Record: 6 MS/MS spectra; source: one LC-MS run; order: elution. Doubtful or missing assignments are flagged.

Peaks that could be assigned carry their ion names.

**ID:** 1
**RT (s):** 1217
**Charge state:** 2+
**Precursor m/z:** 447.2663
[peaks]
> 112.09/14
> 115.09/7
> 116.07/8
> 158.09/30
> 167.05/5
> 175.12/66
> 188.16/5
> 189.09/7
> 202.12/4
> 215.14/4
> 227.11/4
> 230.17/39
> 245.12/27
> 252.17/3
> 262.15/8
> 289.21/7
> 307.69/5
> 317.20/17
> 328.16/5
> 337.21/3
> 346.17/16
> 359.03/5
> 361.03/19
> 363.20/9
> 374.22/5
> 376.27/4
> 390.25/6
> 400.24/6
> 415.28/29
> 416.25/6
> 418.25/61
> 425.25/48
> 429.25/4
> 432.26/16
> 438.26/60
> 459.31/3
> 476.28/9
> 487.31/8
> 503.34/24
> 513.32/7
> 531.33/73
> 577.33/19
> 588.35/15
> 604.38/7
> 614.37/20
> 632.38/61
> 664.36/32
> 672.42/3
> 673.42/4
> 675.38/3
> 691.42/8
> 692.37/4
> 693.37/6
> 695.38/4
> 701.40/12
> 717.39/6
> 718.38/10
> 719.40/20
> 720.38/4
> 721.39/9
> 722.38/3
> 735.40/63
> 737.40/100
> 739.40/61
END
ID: unidentified
Neutral mass: 892.518 Da

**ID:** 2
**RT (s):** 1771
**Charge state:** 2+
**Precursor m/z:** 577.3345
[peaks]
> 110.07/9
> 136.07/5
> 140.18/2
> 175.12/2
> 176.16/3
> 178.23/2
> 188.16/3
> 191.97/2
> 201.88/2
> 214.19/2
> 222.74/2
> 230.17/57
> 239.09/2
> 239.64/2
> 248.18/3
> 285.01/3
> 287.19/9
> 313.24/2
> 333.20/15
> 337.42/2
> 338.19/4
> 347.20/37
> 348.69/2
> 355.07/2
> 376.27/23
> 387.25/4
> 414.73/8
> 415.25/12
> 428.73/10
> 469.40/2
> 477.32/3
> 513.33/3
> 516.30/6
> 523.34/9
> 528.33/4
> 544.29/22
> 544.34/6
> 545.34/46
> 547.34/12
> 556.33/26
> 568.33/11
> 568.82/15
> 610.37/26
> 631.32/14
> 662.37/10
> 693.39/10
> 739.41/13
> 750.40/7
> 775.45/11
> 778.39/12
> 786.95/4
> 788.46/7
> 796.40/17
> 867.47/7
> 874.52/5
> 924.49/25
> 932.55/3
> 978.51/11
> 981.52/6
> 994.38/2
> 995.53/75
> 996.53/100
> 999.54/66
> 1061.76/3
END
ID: unassigned
Neutral mass: 1152.654 Da

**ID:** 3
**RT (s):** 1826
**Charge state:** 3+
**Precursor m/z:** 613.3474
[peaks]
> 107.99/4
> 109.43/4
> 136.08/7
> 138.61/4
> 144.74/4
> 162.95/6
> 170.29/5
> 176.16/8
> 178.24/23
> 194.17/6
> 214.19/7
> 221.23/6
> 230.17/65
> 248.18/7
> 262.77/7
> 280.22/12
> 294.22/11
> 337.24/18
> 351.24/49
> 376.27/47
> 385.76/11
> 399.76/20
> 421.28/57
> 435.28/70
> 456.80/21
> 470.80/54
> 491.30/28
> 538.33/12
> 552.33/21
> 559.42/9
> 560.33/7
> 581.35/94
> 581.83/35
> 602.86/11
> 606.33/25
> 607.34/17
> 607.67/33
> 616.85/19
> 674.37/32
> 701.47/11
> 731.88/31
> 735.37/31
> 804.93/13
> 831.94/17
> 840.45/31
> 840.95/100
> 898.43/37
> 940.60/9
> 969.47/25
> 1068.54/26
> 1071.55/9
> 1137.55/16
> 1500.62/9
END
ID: unidentified
Neutral mass: 1837.020 Da

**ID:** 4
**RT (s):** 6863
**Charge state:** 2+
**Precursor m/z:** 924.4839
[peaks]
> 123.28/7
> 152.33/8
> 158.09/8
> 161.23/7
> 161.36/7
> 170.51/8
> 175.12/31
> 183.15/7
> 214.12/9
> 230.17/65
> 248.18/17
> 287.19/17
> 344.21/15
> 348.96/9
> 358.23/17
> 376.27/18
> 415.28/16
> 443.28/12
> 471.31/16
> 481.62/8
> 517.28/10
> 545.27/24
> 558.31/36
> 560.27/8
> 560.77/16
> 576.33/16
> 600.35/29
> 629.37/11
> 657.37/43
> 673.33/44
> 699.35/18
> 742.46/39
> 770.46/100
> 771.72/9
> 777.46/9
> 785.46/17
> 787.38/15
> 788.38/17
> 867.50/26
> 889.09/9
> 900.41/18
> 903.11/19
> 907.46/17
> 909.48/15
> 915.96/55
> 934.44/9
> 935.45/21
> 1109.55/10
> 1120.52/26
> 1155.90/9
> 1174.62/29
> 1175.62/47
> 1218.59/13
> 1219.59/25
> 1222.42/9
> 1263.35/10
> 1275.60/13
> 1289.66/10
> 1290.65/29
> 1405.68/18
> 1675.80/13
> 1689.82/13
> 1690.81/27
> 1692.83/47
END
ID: no confident match
Neutral mass: 1846.953 Da

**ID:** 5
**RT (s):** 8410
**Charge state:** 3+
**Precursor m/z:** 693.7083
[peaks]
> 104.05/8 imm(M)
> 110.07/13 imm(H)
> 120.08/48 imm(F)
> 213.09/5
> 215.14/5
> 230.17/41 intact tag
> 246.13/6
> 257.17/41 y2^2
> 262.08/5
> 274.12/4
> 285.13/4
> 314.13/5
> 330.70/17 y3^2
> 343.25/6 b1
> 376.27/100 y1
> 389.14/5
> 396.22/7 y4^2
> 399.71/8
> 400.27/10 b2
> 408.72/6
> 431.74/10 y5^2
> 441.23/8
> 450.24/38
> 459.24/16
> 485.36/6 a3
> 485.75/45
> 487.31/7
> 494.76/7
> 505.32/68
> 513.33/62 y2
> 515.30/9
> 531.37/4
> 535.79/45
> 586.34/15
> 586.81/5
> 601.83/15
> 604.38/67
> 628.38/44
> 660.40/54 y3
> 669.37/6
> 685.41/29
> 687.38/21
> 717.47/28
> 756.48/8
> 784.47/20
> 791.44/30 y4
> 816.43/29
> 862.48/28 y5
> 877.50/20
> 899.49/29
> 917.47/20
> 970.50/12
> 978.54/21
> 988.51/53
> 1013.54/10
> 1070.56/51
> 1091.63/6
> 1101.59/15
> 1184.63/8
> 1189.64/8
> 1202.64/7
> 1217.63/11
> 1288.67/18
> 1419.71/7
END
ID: (tmt)-LGLNGVDNGFAMFHK(tmt) with an M+1 precursor, probability 0.25
Neutral mass: 2078.103 Da (M+1 peak)

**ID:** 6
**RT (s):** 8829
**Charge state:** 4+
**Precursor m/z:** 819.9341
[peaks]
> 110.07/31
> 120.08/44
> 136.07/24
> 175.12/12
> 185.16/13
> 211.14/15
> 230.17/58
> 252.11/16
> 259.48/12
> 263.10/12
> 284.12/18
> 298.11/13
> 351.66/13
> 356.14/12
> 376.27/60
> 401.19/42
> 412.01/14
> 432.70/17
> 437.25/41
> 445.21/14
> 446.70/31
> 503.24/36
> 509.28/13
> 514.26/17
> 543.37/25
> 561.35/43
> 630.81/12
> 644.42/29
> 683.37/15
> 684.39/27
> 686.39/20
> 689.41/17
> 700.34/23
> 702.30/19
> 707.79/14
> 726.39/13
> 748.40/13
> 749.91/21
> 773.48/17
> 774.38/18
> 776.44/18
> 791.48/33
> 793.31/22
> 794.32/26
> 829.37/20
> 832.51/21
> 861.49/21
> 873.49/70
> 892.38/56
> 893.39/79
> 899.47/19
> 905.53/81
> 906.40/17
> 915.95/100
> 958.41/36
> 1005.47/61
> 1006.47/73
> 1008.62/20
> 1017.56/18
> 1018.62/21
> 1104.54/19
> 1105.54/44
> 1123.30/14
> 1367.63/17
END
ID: unidentified
Neutral mass: 3275.707 Da

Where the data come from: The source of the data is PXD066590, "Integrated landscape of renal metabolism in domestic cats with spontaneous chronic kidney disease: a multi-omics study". The sample originates from Felis catus. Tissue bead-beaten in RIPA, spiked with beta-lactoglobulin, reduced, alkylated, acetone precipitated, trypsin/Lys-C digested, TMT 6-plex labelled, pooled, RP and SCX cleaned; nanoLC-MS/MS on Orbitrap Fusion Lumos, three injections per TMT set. Sample conditions: material: kidney cortex. Enzyme used for proteolysis: trypsin. Instrument = Orbitrap Fusion Lumos.